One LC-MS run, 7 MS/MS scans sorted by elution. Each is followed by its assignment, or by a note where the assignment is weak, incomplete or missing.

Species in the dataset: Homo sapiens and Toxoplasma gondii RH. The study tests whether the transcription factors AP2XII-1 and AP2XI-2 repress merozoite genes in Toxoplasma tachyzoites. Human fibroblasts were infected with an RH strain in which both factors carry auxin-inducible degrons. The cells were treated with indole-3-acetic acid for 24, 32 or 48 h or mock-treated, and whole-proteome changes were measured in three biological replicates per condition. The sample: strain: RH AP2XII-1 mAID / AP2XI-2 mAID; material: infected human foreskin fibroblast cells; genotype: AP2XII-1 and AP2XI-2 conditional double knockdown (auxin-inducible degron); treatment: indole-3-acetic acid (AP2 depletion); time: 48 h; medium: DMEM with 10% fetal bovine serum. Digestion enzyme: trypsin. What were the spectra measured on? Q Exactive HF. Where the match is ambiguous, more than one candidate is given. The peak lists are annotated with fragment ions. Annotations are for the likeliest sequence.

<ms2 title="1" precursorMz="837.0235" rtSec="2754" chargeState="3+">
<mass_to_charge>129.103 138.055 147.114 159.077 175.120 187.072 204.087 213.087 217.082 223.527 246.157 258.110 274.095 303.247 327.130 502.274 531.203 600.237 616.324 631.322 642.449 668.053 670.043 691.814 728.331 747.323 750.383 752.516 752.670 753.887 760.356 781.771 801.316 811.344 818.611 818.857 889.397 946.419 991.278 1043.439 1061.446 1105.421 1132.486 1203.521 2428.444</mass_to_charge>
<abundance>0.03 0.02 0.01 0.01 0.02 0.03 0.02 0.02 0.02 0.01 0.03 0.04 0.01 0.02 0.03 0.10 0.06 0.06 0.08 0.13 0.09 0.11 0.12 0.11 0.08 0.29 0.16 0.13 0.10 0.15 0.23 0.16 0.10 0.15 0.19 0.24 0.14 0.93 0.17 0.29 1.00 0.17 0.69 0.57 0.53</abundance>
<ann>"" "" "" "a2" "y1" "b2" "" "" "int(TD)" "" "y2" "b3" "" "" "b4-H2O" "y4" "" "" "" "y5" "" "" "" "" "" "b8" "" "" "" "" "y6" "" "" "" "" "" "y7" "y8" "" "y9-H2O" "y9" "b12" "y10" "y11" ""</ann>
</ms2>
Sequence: GEASTEATDAGDAQAADGEEEQQAR picked at isotope +2
Confidence: firm
Molecular formula: C96H151N31O48; Calculated mass: 2506.0328 Da; Intensity explained: 62%; Cleavages seen: 14 of 24; Protein: Putative Superkiller viralicidic activity 2 family 2 (BN1205_034540, B9QGC5)

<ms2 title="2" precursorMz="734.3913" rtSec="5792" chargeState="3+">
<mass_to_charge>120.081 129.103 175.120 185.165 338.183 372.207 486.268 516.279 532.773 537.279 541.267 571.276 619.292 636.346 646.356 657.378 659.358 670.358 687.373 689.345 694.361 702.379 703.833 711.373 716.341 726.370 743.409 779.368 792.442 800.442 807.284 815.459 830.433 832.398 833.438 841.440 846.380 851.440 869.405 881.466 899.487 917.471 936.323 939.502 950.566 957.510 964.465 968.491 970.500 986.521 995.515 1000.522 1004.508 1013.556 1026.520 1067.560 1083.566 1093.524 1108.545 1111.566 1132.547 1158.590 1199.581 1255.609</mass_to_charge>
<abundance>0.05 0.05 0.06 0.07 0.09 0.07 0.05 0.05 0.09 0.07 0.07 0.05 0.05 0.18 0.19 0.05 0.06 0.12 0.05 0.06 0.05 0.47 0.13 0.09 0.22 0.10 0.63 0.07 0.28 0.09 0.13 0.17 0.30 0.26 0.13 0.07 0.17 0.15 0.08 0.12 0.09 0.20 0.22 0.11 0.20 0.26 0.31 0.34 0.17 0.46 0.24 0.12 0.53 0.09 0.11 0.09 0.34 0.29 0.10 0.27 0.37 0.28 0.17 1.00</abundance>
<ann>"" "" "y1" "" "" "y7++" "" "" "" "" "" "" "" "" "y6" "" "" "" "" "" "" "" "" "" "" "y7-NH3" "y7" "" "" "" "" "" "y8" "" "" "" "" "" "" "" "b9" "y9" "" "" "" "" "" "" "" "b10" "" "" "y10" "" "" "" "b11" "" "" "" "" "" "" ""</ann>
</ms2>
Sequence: ARPLSLSSSSPLSSSPPLSSSR picked at isotope +1
Confidence: good
Molecular formula: C92H158N28O34; Calculated mass: 2199.1495 Da; Intensity explained: 25%; Cleavages seen: 9 of 21; Protein: Uncharacterized protein (TGRH88_015580, A0A7J6KC70)

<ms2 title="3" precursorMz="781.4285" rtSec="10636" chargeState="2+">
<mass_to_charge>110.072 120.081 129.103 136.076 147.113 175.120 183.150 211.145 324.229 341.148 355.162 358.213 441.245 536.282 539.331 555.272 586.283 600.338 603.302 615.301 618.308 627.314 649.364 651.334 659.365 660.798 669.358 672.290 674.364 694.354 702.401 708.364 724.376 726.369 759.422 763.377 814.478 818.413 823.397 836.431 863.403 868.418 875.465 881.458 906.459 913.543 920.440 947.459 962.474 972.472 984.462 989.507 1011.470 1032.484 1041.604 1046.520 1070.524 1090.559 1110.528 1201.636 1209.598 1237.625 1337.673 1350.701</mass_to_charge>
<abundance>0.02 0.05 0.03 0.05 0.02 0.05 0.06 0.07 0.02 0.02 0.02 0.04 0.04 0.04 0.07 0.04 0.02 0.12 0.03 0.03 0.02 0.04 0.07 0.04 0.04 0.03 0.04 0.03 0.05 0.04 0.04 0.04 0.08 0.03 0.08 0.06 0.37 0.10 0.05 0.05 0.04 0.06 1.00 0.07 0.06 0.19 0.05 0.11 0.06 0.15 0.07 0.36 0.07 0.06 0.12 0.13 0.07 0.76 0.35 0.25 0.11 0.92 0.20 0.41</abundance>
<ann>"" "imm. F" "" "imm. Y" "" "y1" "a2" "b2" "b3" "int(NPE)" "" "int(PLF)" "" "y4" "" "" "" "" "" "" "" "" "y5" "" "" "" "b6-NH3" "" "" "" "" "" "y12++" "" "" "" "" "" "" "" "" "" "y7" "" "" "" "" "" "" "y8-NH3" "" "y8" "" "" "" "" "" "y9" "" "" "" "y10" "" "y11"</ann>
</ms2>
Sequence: LPLFTNPEITYPR picked at isotope +1
Confidence: firm
Molecular formula: C74H113N17O20; Calculated mass: 1559.8348 Da; Intensity explained: 53%; Cleavages seen: 9 of 12; Protein: Beta-tubulin cofactor D, putative (BN1205_054350, V4YNV3)

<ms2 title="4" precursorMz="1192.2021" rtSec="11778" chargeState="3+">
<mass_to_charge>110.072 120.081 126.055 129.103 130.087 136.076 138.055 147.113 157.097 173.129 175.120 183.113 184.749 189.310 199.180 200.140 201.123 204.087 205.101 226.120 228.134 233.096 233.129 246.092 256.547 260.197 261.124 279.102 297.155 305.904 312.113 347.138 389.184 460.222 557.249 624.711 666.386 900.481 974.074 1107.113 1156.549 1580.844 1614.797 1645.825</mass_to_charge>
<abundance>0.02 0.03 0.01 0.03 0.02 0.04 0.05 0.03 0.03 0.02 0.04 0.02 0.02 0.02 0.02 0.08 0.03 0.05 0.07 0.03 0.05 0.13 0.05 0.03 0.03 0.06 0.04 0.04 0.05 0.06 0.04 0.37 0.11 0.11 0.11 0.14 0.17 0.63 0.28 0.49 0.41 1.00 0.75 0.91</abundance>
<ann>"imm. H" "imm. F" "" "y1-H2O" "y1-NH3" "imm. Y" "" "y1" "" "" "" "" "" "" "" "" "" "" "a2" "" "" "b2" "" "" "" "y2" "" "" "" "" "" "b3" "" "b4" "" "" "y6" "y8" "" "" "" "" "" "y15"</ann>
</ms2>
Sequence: TMNISC(+57.02)VDYNGGFAC(+57.02)THPSTN(+0.98)M(+15.99)VVAYGSYVLK picked at isotope +1
Confidence: fair
Other possibilities: TMNISC(+57.02)VDYN(+0.98)GGFAC(+57.02)THPSTNM(+15.99)VVAYGSYVLK picked at isotope +1, speculative

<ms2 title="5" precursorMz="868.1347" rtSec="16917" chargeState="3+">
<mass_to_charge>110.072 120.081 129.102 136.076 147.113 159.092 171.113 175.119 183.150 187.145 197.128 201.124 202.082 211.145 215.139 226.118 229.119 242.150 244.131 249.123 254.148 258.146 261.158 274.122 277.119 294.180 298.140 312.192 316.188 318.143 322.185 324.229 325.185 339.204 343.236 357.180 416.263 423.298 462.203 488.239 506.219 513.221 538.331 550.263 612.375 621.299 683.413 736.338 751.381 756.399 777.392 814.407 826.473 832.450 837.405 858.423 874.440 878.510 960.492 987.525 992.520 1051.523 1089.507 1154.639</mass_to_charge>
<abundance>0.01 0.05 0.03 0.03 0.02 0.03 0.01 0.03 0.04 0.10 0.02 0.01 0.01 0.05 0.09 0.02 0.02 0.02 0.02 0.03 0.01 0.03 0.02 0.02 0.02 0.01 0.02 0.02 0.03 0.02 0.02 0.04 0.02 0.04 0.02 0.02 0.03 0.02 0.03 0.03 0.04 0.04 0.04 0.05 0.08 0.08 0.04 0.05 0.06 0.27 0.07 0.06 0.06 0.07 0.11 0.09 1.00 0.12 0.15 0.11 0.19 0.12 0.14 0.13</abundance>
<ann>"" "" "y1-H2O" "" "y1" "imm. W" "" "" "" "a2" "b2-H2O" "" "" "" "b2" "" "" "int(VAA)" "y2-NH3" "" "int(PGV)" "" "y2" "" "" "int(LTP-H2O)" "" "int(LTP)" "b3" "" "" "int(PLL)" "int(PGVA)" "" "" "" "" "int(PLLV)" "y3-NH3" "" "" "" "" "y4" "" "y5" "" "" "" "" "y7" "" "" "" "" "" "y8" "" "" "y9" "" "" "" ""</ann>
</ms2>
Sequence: TLTPLLVDITTM(+15.99)GDKLPGVAAW(+31.99)NK
Confidence: tentative

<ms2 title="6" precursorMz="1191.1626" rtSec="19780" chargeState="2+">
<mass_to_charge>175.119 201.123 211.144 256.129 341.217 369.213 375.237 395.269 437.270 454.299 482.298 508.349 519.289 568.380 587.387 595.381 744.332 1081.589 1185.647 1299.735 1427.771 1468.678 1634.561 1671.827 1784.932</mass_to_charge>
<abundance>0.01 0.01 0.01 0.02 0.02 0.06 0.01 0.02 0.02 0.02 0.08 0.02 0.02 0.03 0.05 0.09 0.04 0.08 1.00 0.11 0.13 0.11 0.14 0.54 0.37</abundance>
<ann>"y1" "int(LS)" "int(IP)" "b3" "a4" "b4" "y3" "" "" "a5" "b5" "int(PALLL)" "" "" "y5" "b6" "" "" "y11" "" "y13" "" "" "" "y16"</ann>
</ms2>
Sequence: SPALLLLDEEIPLSEGDLVSLR picked at isotope +2
Confidence: firm
Molecular formula: C106H179N25O36; Calculated mass: 2378.2945 Da; Intensity explained: 63%; Cleavages seen: 9 of 21; Protein: Uncharacterized protein (BN1205_109260, B9QP51)

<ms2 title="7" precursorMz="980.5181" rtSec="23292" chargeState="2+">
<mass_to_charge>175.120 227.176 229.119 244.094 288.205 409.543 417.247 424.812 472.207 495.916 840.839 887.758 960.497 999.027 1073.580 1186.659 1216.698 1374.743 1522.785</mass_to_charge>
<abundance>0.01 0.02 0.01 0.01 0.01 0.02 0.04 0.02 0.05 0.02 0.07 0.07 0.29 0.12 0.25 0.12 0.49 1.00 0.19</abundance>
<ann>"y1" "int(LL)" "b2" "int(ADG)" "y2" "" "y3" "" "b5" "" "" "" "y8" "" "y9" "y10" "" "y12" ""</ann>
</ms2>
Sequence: LDADGISTLLSIVEDELR picked at isotope +1
Confidence: firm
Molecular formula: C84H143N21O32; Calculated mass: 1958.0208 Da; Intensity explained: 64%; Cleavages seen: 9 of 17; Protein: Putative GCN1 (BN1205_024090, A0A0F7UX84)